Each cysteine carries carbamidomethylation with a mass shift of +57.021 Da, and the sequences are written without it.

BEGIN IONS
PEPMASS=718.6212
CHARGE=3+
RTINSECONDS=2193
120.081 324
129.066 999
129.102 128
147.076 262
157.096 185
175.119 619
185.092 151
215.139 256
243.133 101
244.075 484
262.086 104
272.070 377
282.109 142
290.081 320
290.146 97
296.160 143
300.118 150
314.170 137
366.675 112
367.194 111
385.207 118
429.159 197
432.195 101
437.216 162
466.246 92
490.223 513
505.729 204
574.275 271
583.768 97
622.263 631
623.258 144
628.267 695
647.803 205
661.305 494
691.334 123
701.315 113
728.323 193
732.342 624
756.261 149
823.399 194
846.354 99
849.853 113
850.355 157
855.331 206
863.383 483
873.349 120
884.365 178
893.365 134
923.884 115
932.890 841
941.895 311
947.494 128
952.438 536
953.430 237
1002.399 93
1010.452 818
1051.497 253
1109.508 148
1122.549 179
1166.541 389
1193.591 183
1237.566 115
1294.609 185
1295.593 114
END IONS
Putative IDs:
  [Glu->pyro-Glu]-ECPSDECGAGVFMASHFDR	0.50
Neutral mass: 2152.842 Da
Matched peaks: 120.081 = imm. F, 129.066 = int. GA, 129.102 = int. GV-CO, 157.096 = int. GV, 175.119 = y1, 185.092 = int. PS, 244.075 = a2, 262.086 = int. EC-CO, 272.070 = b2, 282.109 = int. PSD-H2O, 290.081 = int. EC, 290.146 = y2, 300.118 = int. PSD, 366.675 = y6++, 429.159 = int. PSDE, 432.195 = y7++, 437.216 = y3, 505.729 = y8++, 574.275 = y4, 583.768 = y10++, 628.267 = y17+++, 647.803 = y12++, 661.305 = y5, 732.342 = y6, 846.354 = y7-NH3, 849.853 = y15++, 850.355 = y15++ 13C, 863.383 = y7, 884.365 = y16-H2O++, 893.365 = y16++, 932.890 = y17-H2O++, 941.895 = y17++, 1010.452 = y8, 1166.541 = y10, 1294.609 = y12

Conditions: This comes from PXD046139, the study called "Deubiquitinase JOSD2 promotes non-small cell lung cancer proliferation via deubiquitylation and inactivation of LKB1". Origin (species): Homo sapiens. The sample: material: cell lysate affinity pull-down. Digestion: trypsin. Which instrument and fragmentation? Q Exactive Plus and HCD.